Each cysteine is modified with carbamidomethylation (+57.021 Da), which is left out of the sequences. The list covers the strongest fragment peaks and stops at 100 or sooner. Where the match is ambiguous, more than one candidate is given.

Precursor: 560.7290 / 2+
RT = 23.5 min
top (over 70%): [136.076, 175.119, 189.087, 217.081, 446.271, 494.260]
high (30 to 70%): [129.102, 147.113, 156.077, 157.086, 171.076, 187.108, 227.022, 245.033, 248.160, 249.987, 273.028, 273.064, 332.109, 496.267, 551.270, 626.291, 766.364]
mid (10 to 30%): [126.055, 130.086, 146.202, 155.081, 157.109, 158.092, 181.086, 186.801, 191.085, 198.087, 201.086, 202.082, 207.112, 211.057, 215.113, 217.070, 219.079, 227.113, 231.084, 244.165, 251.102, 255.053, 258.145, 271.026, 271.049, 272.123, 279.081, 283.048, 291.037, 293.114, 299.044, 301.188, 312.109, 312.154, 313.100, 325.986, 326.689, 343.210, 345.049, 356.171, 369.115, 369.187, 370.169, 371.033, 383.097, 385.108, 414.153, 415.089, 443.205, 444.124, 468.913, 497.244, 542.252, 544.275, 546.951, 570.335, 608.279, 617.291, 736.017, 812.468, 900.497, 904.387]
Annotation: 156.077 [y1], 227.113 [y2], 369.187 [y4], 497.244 [y5], 626.291 [y6], 904.387 [y8], 217.081 [b2], 332.109 [b3], 608.279 [y6-H2O], 189.087 [a2], 136.076 [immonium Y]
Rank 1: SEDYEQAAAH 0.99
Elemental formula: C46H65N13O20; Bonds covered: 7 of 9; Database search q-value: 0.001; Protein: Conserved oligomeric Golgi complex subunit 4 (COG4, Q9H9E3); Position in protein: 148-157; Organism: Homo sapiens; Neutral mass: 1119.443 Da; Termini: one end was not made by the enzyme; Stretches of unproven order: S1-E2

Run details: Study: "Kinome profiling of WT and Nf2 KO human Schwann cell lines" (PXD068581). Material from Homo sapiens was analysed. Sample details: strain: hTERT ipn02.3 2lambda Schwann cell line; material: cultured Schwann cells; genotype: NF2 knockout; clone: NF2 knockout clone 3; medium: DMEM with 10% fetal bovine serum; extract: multiplexed kinase inhibitor bead (MIB) enrichment. Protein digestion was performed with trypsin. Mass spectrometer Q Exactive HF, fragmentation HCD.